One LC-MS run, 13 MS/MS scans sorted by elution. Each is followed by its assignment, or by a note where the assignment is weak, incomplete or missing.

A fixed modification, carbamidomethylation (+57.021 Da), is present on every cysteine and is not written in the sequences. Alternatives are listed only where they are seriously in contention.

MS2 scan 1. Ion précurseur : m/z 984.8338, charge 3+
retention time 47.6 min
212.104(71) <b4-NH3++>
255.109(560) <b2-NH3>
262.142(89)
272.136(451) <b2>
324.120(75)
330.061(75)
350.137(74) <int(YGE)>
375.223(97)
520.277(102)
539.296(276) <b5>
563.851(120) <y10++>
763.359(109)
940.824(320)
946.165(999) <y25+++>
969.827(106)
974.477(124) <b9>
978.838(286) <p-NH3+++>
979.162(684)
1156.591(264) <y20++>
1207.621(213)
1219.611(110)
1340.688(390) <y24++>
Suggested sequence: DRPAVTYNGQSWTYGELNAKANRLAR isolated at M+1 (0.60); else anything else (0.40)

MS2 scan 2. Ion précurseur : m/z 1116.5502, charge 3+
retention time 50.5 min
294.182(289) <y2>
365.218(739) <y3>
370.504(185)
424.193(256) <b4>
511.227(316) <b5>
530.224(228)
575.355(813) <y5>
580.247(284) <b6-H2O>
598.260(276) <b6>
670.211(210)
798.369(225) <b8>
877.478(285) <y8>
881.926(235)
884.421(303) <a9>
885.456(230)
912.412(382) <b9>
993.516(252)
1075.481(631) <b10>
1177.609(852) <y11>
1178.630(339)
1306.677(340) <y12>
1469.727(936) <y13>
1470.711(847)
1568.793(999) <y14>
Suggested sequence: AQSHSSSINYFGSANKVVYEGKDSTNPLAFK isolated at M+1 (0.80); else AQSHSSSINYFGSAN(+0.98)KVVYEGKDSTNPLAFK (0.05)
The extra dalton could be deamidation or an isotope peak.

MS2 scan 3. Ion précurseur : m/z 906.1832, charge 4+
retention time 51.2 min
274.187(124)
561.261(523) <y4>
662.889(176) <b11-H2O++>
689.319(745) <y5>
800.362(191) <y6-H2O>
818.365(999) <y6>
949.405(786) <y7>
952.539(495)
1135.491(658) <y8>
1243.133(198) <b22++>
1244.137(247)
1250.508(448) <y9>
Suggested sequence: ILFYTGRIHKIGETHEGASQMDWMEQEQER isolated at M+2 (0.60); else anything else (0.40)

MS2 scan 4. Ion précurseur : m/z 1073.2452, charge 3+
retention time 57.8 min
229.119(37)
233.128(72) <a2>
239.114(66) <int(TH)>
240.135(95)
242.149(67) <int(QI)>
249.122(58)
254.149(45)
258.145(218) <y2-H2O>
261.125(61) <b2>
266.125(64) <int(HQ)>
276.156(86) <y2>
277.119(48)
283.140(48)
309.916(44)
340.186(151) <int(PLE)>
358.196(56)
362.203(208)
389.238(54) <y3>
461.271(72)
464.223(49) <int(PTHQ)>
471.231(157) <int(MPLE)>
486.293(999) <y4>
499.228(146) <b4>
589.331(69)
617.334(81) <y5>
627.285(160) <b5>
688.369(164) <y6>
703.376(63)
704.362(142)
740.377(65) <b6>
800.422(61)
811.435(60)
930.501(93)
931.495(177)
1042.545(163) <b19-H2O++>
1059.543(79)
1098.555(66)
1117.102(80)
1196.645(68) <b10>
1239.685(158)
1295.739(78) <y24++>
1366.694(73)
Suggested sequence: YPTHQIITELHRLAAGNVSEKAVAMPLEK isolated at M+1 (0.70); else YPTHQIITELHRLAAGN(+0.98)VSEKAVAMPLEK (0.15)
The extra dalton could be deamidation or an isotope peak.

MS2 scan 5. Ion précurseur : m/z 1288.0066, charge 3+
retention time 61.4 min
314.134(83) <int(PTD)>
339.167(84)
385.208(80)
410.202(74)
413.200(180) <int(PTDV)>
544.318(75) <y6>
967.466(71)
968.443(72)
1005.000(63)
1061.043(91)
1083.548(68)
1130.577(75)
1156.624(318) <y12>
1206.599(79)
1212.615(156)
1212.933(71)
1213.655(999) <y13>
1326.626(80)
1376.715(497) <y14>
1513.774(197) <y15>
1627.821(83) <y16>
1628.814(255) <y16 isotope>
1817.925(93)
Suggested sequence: IIPTDVIAFRKMYGHTEFINHYGPTEATIGAIAGR isolated at M+2 (0.30); else IIPTDVLAFRKMYGHTEFINHYGPTEATIGAIAGR isolated at M+2 (0.30); else anything else (0.40)
Mass alone cannot separate the I and L versions.

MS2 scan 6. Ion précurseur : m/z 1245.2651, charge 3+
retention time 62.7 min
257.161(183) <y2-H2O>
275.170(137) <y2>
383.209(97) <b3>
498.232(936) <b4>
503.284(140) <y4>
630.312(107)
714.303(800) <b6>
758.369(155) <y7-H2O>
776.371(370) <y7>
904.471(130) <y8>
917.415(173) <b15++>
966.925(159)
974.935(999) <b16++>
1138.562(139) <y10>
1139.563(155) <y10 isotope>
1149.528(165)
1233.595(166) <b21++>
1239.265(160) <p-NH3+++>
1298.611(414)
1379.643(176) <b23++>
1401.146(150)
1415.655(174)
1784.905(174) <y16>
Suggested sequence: RPEDTDMVIFRENTEDIYAGIEYAKGSEEVQK isolated at M+1 (0.90)
Formula: C161H250N42O58S

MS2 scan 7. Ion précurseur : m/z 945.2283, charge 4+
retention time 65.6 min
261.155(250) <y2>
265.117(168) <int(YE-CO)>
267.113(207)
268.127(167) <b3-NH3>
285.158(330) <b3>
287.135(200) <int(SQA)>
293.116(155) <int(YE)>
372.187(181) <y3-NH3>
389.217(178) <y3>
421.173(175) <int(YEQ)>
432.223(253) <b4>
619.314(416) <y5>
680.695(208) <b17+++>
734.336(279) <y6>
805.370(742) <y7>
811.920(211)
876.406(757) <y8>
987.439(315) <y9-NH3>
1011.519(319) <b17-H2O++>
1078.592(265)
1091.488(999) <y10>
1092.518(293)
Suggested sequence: NAVFLKKWTQELQHTQSIYEQISQAADTEQNK isolated at M+1 (0.80); else anything else (0.20)

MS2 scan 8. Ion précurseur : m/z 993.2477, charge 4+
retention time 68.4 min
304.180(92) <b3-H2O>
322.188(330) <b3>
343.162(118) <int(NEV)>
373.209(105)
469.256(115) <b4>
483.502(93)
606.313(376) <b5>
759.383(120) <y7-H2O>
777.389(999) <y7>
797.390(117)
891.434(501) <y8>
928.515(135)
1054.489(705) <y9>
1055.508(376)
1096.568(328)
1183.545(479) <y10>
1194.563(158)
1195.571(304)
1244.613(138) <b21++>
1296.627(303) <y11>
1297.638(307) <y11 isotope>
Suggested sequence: HIAFHPKEKYAYVMTELSNEVIALEYNPTAGEFR isolated at M+2 (0.70); else HIAFHPKEKYAYVMTELSN(+0.98)EVIALEYNPTAGEFR isolated at M+1 (0.20)
The extra dalton could be deamidation or an isotope peak.

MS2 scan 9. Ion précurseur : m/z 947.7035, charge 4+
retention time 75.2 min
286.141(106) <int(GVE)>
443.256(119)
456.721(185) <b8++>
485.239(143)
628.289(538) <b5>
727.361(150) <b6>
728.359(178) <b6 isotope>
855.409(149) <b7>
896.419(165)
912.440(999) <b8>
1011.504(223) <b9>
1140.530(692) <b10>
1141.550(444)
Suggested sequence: RPEMNVQGVELLSQYWESVRKYYSEFESGM(+15.99)K isolated at M+2 (0.50); else RPEMNVQGVELLSQ(+0.98)YWESVRKYYSEFESGM(+15.99)K isolated at M+1 (0.05); else anything else (0.45)
The extra dalton could be deamidation or an isotope peak.

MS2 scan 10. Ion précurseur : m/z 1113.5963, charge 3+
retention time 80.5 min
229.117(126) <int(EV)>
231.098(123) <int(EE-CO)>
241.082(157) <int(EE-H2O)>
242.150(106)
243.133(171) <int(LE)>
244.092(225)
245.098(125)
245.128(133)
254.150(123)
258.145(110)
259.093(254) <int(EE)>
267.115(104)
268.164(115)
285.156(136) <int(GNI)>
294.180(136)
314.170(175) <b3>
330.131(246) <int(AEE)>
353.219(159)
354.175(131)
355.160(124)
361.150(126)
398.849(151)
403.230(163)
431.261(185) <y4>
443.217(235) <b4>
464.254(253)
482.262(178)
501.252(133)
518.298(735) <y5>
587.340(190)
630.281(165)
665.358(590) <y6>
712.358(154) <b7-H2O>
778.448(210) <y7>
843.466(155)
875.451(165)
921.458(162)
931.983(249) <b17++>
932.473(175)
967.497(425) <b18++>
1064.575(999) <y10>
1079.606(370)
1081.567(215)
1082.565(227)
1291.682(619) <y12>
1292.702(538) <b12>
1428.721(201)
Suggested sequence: LAEEVTSLVHGREALEQAINISQALFSGNIK isolated at M+1 (0.55); else LAEEVTSLVHGREALEQAIN(+0.98)ISQALFSGNIK (0.35)
The extra dalton could be deamidation or an isotope peak.

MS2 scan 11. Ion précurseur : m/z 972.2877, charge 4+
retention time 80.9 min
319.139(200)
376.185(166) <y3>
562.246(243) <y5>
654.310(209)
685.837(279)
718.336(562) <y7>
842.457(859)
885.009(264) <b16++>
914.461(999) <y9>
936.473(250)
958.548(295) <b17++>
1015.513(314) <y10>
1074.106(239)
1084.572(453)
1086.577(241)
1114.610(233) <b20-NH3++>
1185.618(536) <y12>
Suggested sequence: TNVPEHPKRVVVLELGFIDTLLDLGITPVGVADDNK isolated at M+2 (0.60); else anything else (0.40)

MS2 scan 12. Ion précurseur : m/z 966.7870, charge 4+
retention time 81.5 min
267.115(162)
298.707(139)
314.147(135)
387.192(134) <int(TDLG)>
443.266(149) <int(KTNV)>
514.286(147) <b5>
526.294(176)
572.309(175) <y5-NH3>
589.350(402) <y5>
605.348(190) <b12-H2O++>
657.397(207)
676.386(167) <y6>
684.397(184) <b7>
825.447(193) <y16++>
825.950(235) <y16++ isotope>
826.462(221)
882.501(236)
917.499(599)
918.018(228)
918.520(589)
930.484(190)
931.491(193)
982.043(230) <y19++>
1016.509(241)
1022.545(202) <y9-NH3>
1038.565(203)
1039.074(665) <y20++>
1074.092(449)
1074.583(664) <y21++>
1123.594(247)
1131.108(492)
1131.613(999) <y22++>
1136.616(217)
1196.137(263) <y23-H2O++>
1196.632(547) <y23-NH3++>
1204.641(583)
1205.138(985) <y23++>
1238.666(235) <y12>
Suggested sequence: ALTDLGIKTNVTLIFNANQ(+0.98)ALLAARAGATYVSPFLGR isolated at M+2 (0.35); else ALTDLGIKTNVTLIFNAN(+0.98)QALLAARAGATYVSPFLGR isolated at M+2 (0.15); else ALTDLGIKTN(+0.98)VTLIFNANQALLAARAGATYVSPFLGR isolated at M+2 (0.15); else ALTDLGIKTNVTLIFN(+0.98)ANQALLAARAGATYVSPFLGR isolated at M+2 (0.15); else anything else (0.20)

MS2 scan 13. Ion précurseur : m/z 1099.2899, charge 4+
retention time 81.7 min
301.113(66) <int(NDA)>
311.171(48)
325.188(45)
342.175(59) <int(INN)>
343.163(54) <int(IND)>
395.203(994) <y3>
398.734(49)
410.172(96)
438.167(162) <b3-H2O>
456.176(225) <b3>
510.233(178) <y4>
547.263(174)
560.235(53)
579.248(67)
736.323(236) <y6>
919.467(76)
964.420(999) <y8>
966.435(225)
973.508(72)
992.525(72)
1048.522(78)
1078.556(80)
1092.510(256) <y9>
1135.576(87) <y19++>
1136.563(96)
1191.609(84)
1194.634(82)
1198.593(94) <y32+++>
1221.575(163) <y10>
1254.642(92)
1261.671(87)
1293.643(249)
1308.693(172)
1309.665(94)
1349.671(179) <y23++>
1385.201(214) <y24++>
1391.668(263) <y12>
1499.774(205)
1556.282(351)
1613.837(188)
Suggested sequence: EYYINDAGNQINNLALSVEVRYFEALGLEKPMPEDGYR isolated at M+3 (0.30); else EYYINDAGNQIN(+0.98)NLALSVEVRYFEALGLEKPMPEDGYR isolated at M+2 (0.25); else EYYINDAGNQINN(+0.98)LALSVEVRYFEALGLEKPMPEDGYR isolated at M+2 (0.25); else EYYIN(+0.98)DAGNQINNLALSVEVRYFEALGLEKPMPEDGYR isolated at M+2 (0.05); else anything else (0.15)
The extra dalton could be deamidation or an isotope peak.

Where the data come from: Sample: Bacillus subtilis. Sample details: extract: phosphopeptide enrichment. Enzyme used for proteolysis: trypsin. Instrument for these spectra: TripleTOF 5600.